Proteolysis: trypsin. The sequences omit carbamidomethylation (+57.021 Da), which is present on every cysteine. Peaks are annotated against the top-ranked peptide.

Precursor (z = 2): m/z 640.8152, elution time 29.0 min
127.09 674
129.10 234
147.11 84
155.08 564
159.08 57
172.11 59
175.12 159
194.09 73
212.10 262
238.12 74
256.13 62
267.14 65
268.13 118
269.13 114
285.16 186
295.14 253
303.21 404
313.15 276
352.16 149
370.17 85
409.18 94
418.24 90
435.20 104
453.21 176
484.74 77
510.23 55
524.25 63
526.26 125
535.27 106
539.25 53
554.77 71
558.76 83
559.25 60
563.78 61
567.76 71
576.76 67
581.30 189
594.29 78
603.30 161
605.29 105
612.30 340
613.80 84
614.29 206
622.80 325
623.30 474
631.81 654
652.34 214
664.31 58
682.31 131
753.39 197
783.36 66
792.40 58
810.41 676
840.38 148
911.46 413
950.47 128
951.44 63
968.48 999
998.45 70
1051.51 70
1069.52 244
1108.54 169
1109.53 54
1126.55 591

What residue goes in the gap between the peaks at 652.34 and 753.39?
Difference 101.05, in line with threonine (T) (residue mass 101.05).

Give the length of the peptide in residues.
It has 13 residues.

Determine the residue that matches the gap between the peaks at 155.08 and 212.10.
The peaks are 57.02 apart, matching glycine (G) with residue mass 57.02.

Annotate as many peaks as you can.
147.11 y1, 303.21 y2, 418.24 y3, 581.30 y4, 652.34 y5, 753.39 y6, 810.41 y7, 911.46 y8, 968.48 y9, 484.74 y9 2+, 1069.52 y10, 535.27 y10 2+, 1126.55 y11, 563.78 y11 2+, 612.30 y12 2+, 155.08 b2, 212.10 b3, 313.15 b4, 370.17 b5, 567.76 b12 2+, 129.10 y1-H2O, 792.40 y7-H2O, 950.47 y9-H2O, 1051.51 y10-H2O, 526.26 y10-H2O 2+, 1108.54 y11-H2O, 1109.53 y11-NH3, 554.77 y11-H2O 2+, 603.30 y12-H2O 2+, 194.09 b3-H2O, 295.14 b4-H2O, 352.16 b5-H2O, 453.21 b6-H2O, 510.23 b7-H2O, 682.31 b9-H2O, 558.76 b12-H2O 2+, 559.25 b12-NH3 2+, 127.09 a2, 285.16 a4, 631.81 precursor-H2O 2+, 159.08 int GT, 238.12 int PGT-H2O, 256.13 int PGT, 435.20 int YDR

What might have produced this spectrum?
GPGTGTGTAYDRK
Confidence: 99%

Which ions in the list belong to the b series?
b2, b3, b4, b5 and b12.

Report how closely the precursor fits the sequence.
Compared with the calculated m/z (640.8151), the error amounts to +0.1 ppm.